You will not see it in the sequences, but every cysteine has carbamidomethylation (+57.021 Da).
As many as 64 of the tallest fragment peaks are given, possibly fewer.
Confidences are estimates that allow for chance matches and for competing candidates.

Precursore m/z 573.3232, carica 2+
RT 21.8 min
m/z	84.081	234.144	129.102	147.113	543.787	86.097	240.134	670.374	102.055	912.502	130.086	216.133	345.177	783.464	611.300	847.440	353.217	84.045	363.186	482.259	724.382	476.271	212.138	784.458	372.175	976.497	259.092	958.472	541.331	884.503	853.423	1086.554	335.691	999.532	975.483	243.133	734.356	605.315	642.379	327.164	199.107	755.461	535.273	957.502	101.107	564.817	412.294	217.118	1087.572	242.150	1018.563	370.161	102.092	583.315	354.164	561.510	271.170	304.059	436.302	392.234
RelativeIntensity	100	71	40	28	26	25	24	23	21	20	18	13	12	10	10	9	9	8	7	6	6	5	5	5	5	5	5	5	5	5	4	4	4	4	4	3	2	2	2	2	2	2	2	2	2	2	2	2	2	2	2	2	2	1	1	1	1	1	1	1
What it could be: {"K(me3)QLEELESK": "strong"}
Error: -1.8 ppm; Share of listed intensity explained: 79%; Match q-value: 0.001; Protein: Chaperone protein DnaK (dnaK, G9FI63); Position in protein: 542-550; Precursor neutral mass: 1144.632 Da
Peak annotations:
84.045  imm(E-H2O)
84.081  imm(K-NH3)
86.097  imm(L/I)
101.107  imm(K)
102.055  imm(E)
129.102  y1-H2O
130.086  y1-NH3
147.113  y1
216.133  y2-H2O
217.118  y2-NH3
234.144  y2
242.150  internal QL
243.133  internal LE
259.092  internal EE
271.170  b4²⁺
335.691  b5²⁺
345.177  y3-H2O
354.164  internal LEE-H2O
363.186  y3
372.175  internal LEE
392.234  b6²⁺
412.294  b3
476.271  y4
541.331  b4
564.817  precursor-NH3²⁺
605.315  y5
642.379  a5
670.374  b5
734.356  y6
755.461  a6
783.464  b6
847.440  y7
884.503  a7
912.502  b7
958.472  y8-NH3
975.483  y8
999.532  b8

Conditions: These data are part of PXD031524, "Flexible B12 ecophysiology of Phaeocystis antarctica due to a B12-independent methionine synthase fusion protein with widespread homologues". Material from Phaeocystis antarctica was analysed. Proteins were subjected to digestion with trypsin. Instrument: Q Exactive.